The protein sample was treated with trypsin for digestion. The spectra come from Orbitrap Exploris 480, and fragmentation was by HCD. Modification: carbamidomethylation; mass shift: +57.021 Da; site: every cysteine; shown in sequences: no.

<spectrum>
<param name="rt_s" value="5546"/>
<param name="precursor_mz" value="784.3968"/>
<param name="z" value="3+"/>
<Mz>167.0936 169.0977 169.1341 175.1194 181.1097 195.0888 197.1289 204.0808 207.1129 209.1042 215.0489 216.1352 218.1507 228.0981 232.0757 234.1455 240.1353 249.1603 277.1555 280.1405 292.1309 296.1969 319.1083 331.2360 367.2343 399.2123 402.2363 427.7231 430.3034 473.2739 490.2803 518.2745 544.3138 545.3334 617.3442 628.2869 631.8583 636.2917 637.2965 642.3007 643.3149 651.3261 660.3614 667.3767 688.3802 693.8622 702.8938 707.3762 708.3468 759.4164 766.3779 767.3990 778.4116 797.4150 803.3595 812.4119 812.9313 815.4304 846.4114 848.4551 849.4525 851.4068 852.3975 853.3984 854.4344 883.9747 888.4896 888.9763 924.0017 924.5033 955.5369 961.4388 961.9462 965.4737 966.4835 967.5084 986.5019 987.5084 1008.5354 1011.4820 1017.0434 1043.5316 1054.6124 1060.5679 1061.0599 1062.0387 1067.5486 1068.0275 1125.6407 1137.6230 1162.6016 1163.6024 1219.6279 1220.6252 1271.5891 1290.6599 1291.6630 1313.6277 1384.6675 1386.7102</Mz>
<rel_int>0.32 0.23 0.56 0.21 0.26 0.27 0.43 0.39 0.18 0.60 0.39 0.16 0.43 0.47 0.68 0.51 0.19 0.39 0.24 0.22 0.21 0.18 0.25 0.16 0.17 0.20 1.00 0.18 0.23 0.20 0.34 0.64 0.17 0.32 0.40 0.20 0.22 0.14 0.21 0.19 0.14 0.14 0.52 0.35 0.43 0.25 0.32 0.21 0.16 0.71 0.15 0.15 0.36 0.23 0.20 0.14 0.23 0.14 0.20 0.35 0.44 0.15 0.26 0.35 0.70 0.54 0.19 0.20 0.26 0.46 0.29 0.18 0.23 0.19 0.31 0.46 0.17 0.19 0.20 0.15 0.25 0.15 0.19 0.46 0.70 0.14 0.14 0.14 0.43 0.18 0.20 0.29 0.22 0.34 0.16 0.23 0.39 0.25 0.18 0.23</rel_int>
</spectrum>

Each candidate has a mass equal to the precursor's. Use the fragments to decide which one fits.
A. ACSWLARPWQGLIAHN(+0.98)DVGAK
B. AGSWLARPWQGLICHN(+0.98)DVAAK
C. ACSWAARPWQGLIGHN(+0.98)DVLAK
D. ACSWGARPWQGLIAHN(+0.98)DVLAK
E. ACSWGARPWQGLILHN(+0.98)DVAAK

Choose C, ACSWAARPWQGLIGHN(+0.98)DVLAK.

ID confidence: 99%
Matched peaks: a2 = 204.0808 | y2 = 218.1507 | b2 = 232.0757 | b3 = 319.1083 | y3 = 331.2360 | y7²⁺ = 399.2123 | y8²⁺ = 427.7231 | y4 = 430.3034 | y5 = 545.3334 | b11²⁺ = 636.2917 | y6 = 660.3614 | y19³⁺ = 707.3762 | y7 = 797.4150 | b7 = 803.3595 | b15²⁺ = 846.4114 | y8 = 854.4344 | y16²⁺ = 888.4896 | y17²⁺ = 924.0017 | y17²⁺ isotope = 924.5033 | b17²⁺ = 961.4388 | b17²⁺ isotope = 961.9462 | y9 = 967.5084 | y18-NH3²⁺ = 1008.5354 | y18²⁺ = 1017.0434 | y19²⁺ = 1060.5679 | y11 = 1137.6230 | b11 = 1271.5891 | b12 = 1384.6675